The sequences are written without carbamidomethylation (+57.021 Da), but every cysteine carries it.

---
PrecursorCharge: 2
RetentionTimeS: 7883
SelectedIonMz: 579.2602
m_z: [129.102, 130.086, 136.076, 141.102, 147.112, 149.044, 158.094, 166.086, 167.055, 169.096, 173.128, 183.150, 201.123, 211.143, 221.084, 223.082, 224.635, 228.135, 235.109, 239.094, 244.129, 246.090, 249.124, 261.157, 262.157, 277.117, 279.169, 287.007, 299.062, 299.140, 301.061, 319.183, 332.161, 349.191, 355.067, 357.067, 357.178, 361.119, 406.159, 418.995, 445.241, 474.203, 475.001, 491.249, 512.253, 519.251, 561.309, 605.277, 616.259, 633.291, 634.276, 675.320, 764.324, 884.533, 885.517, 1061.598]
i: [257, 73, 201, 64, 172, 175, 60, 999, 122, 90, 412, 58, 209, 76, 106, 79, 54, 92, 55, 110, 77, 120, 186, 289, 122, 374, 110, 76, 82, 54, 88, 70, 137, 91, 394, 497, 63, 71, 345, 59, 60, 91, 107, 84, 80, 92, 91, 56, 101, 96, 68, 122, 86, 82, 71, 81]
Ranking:
- FEELNMDLF, 0.99
Mods: none | Calculated mass: 1156.5111 Da | Intensity explained: 37% | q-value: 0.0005 | Cleavage: one end was not made by the enzyme
Peaks accounted for: y1 = 166.086; y2 = 279.169; b2 = 277.117; b3 = 406.159; b4 = 519.251; b5 = 633.291; b6 = 764.324; y2-H2O = 261.157; b5-NH3 = 616.259; a2 = 249.124; a4 = 491.249; internal-ELN = 357.178; internal-NMD = 361.119; internal-LNMD = 474.203

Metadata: Organism(s): Cricetulus griseus. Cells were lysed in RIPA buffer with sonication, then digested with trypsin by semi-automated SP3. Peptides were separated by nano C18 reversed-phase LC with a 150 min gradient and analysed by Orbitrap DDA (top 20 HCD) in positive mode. Experimental condition: strain: CHO-K1 (monoclonal antibody producing); material: cells; medium: SFM-II; treatment: temperature shift to 31 °C. The digesting enzyme was trypsin. Mass spectrometer: Orbitrap Eclipse. Fragmentation method: HCD.